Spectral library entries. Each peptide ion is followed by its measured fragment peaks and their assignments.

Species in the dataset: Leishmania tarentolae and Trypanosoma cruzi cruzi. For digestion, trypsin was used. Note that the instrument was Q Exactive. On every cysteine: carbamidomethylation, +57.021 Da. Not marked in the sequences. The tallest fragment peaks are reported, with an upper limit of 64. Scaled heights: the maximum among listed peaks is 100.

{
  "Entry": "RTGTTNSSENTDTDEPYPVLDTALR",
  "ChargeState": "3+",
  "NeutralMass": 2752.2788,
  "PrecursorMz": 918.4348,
  "peak_mz": [197.129,199.073,210.025,211.009,211.143,217.081,233.128,242.149,261.123,289.981,325.185,342.134,365.702,396.793,442.763,460.288,542.166,572.820,575.321,631.314,688.397,701.345,715.794,716.293,716.799,718.337,723.303,751.747,805.392,831.932,841.787,846.788,847.471,884.520,934.423,957.807,958.454,981.806,1028.054,1047.585,1048.452,1059.563,1086.556,1108.107,1144.635,1228.670,1264.554,1269.190,1270.186,1361.659,1436.194,1480.612,1481.596,1591.615,1609.663,2417.925,2622.973,2689.555],
  "ab": [6.6,4.9,18.2,21.6,7.1,5.9,26.8,10.7,14.5,10.7,8.6,5.6,5.0,5.1,18.7,8.8,4.8,8.8,9.2,8.1,19.5,5.6,13.3,16.4,29.5,7.1,6.7,9.4,6.4,6.8,5.8,5.3,7.5,100.0,26.1,11.6,5.4,11.3,6.5,20.2,9.1,6.4,7.0,6.0,92.1,10.0,17.7,6.8,10.2,6.3,19.5,20.7,8.8,6.2,38.7,6.2,6.8,5.8],
  "annotation": ["PV internal","SE-18 internal","","","","SE internal","PY-28 internal","","PY internal","","","","","","y8(2+)","y4","","y10(2+)","y5","b6","y6","","","","","b7","","","b8","","","","","y8","b9","","","","","y9","b10","","","","y10","","b12","","","","","b14","","","b15","","",""]
}
ID confidence: 99%

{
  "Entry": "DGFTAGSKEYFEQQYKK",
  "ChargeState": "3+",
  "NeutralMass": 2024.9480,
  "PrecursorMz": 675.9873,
  "peak_mz": [145.061,145.097,147.113,173.056,173.092,175.119,176.020,176.107,177.102,178.053,198.124,210.025,212.041,215.102,221.128,226.118,231.112,249.123,255.146,257.197,272.173,274.119,275.101,275.207,292.130,292.165,320.125,343.208,402.198,403.161,421.172,428.214,438.270,447.258,474.197,566.331,567.258,574.283,616.340,667.390,679.320,694.391,767.886,802.427,803.398,823.431,853.921,854.428,863.412,865.416,867.420,873.464,892.504,894.497,966.453,967.458,970.498,994.446,995.450,1104.514,1131.507,1132.508,1133.545,1262.606],
  "ab": [27.7,15.7,27.1,23.0,10.4,22.3,24.2,15.1,17.3,13.2,22.9,34.7,69.1,8.4,14.7,56.6,11.0,20.4,15.0,11.2,10.4,11.9,10.0,22.0,11.6,18.7,41.6,8.5,9.6,24.9,19.7,12.8,18.9,11.5,11.7,9.4,9.9,8.4,21.2,100.0,8.7,21.9,34.2,10.3,48.9,25.9,44.8,61.9,8.5,8.8,16.8,15.8,46.9,15.9,9.2,9.8,24.3,22.3,50.8,9.9,26.7,34.2,58.6,26.7],
  "annotation": ["a2","","y1","b2","","","","","","","","","","","","","","","","y2-18","","","","y2","a3","","b3","","GSKE internal","b4-18","b4","","y3","","b5-18","y4","","","","","","y5","y12(2+)","","y13(2+)","y6","y14(2+)","y14(2+) M+1","","","","","","","","","y7","","","","","","","y9"]
}
ID confidence: 99%

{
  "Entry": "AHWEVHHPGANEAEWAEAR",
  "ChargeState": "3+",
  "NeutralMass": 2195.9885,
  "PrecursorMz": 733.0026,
  "peak_mz": [166.061,175.119,178.053,181.108,183.105,187.144,192.076,209.103,210.025,211.010,212.021,212.040,215.139,241.997,242.980,246.155,275.124,276.017,294.028,395.183,410.227,413.201,416.223,431.212,436.004,491.961,552.258,575.307,623.294,632.311,650.800,661.321,681.876,682.377,689.310,710.827,719.329,760.352,761.364,788.359,819.447,832.396,869.415,897.405,902.404,994.949,1075.486,1149.603,1203.537,1300.590,1437.665,1550.108],
  "ab": [10.5,12.6,52.1,24.5,6.6,36.6,34.6,94.3,72.4,17.0,7.4,16.2,18.6,25.0,39.7,13.7,7.1,21.4,15.1,13.9,10.6,7.5,8.5,8.1,11.9,22.5,14.0,11.5,14.9,17.4,22.2,14.4,25.5,33.5,29.7,7.4,18.2,15.6,19.3,10.1,58.5,11.7,11.1,16.5,10.9,26.6,16.6,12.2,19.3,100.0,8.3,10.2],
  "annotation": ["","y1","","a2","","","","b2","","","","","","","","y2","HH internal","","","b3","","","","","","","HWEV internal","","b5","y5","y12(2+)","","","","","","y13(2+)","b6","y6","","","y7","a7","b7","","y17(2+)","y9","","y11","y12","y13",""]
}
ID confidence: 99%

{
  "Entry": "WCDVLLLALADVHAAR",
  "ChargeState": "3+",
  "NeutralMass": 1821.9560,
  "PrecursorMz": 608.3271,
  "peak_mz": [129.102,130.064,132.081,136.076,157.133,159.091,170.060,171.334,175.119,178.053,199.180,204.113,210.024,211.009,215.102,227.175,228.113,247.090,256.687,267.507,274.953,276.064,277.212,298.211,302.095,317.190,328.186,347.113,375.133,454.251,462.145,462.253,516.186,518.799,544.185,553.319,668.345,739.382,770.355,787.370,852.463,892.784,923.499,1036.588,1104.830,1149.666],
  "ab": [20.3,16.8,25.1,11.0,22.4,98.9,37.1,8.8,16.5,23.2,15.0,9.7,53.4,53.8,24.7,18.5,11.8,11.1,9.1,9.1,36.8,15.5,9.7,19.1,16.3,17.2,30.4,17.0,30.8,36.2,16.9,23.8,11.2,10.8,12.9,53.6,53.5,100.0,17.0,21.6,75.5,12.0,99.1,64.3,10.8,18.4],
  "annotation": ["","","","","","imm. W","","","y1","","LL-28 internal","","","","DV internal","LL internal","","","","","","CD internal","","LLA internal","","y3","DVL internal","b2","CDV internal","y4","b3","y9(2+)","","y10(2+)","","y5","y6","y7","","b6","y8","","y9","y10","","y11"]
}
ID confidence: 99%